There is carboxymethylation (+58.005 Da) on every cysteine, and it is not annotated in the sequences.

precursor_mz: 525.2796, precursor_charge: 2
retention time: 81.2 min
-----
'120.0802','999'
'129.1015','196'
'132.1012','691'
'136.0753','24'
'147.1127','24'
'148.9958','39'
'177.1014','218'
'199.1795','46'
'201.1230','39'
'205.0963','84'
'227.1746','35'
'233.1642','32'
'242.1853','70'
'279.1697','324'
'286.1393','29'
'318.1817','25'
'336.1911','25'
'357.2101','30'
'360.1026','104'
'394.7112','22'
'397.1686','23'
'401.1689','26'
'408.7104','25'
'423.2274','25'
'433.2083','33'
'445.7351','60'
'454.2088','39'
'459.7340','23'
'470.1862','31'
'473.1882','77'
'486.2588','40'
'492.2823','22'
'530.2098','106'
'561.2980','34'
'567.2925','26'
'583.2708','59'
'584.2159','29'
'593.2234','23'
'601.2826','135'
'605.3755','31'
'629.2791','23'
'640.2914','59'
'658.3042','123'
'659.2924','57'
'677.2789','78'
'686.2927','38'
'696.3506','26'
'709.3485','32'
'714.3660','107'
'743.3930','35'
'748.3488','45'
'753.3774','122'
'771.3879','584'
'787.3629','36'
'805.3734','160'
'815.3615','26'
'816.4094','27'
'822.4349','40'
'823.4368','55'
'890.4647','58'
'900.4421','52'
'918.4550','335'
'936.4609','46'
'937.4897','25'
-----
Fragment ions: 120.08 [Imm-F]; 132.10 [y1]; 177.10 [GF-CO internal]; 205.10 [GF internal]; 242.19 [b2]; 279.17 [y2]; 286.14 [DLG internal]; 318.18 [y3-H2O]; 336.19 [y3]; 357.21 [b3]; 360.10 [DED internal]; 433.21 [DLGF internal]; 459.73 [b8(2+)]; 473.19 [DEDL internal]; 486.26 [b4]; 583.27 [b5-H2O]; 601.28 [b5]; 696.35 [b6-H2O]; 714.37 [b6]; 743.39 [a7]; 753.38 [b7-H2O]; 771.39 [b7]; 890.46 [a8]; 900.44 [b8-H2O]; 918.46 [b8]; 936.46 [y8]
Interpretation: LKDEDLGFL - 99%
PTMs: none
Chemical formula: C48H76N10O16
Calculated monoisotopic mass: 1048.5441 Da
Precursor mass error: +0.5 ppm
Share of listed intensity explained: 71%
Cleavages seen: 8 of 8
Neutral mass: 1048.545 Da
Stretches of unproven order: none

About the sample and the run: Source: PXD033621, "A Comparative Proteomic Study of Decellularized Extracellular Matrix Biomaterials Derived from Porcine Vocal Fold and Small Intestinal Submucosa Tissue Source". The sample was obtained from Sus scrofa. Sample details: material: small intestinal submucosa; treatment: decellularized (commercial). The peptides come from proteins digested with trypsin. Instrument: Orbitrap Fusion.